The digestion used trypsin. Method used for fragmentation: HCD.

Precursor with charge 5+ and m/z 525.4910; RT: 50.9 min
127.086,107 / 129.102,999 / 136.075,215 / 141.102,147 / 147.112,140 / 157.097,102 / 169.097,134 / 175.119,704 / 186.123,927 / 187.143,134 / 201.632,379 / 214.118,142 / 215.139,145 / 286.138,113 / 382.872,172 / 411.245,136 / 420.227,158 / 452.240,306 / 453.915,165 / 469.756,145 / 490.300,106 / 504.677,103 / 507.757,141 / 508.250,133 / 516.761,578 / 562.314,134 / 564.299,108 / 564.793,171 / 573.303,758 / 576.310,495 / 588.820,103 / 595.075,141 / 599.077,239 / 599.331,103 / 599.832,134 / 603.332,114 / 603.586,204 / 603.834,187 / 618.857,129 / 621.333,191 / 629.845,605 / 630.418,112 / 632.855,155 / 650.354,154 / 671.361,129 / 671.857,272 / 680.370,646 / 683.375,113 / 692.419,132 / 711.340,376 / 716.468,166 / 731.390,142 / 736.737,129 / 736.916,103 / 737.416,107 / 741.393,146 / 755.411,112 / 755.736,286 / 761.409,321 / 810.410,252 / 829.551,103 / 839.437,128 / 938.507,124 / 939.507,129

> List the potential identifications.
NVKGPVREGDVLTLLESEREARR
Chance of being right: 0.99
Could also be: none found

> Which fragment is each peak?
y1 (175.119), y3++ (201.632), y7++ (452.240), y8++ (516.761), y9++ (573.303), y10++ (629.845), y11++ (680.370), y11+++ (453.915), y12++ (736.916), y20+++ (761.409), b2 (214.118), b11++ (576.310), b12++ (632.855), b13++ (683.375), b17+++ (603.332), b20+++ (741.393), y8-H2O++ (507.757), y8-NH3++ (508.250), y9-H2O++ (564.299), y9-NH3++ (564.793), y10-NH3++ (621.333), y11-H2O++ (671.361), y11-NH3++ (671.857), a2 (186.123), int(LT-CO) (187.143), int(LT) (215.139), y12++ isotope (737.416)